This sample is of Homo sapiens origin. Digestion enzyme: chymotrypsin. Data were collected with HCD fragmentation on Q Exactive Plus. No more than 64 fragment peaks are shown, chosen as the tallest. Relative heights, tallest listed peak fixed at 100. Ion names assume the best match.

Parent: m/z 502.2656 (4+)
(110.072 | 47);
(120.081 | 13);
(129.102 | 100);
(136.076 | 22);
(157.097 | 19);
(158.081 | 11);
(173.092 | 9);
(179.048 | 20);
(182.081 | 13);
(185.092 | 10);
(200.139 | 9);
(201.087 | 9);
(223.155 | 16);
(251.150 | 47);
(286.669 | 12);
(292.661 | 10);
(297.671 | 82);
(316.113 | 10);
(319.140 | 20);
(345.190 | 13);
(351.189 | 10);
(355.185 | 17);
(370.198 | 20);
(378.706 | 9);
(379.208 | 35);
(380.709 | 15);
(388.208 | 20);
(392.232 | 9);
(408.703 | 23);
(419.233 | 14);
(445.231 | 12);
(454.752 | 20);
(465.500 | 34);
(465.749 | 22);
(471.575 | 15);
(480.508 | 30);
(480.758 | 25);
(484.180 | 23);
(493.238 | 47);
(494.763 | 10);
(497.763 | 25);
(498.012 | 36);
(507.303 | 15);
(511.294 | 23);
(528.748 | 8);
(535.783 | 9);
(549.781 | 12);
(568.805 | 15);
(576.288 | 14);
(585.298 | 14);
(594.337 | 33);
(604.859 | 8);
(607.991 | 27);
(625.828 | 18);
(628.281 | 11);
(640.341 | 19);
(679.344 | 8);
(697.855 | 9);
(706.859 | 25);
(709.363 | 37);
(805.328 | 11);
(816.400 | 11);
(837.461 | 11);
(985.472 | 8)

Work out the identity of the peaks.
120.081 immonium F, 157.097 b3++, 173.092 TA internal, 185.092 b2, 200.139 AK internal, 292.661 b5++, 297.671 y5++, 355.185 y6++, 378.706 b7++, 379.208 y3, 419.233 y7++, 454.752 y8++, 471.575 b13+++, 480.508 y17++++, 480.758 y17++++ iso1, 493.238 b9++, 497.763 precursor-H2O++++, 498.012 precursor-NH3++++, 507.303 y4, 511.294 y9++, 549.781 b10++, 568.805 y10++, 576.288 b11-H2O++, 585.298 b11++, 594.337 y5, 607.991 y16+++, 625.828 y11++, 640.341 y17+++, 697.855 b13-H2O++, 706.859 b13++, 709.363 y6, 837.461 y7, 985.472 b9

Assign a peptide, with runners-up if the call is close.
SPKRDTANDLAKDSKGRF
Certainty: 99%
Competing matches: none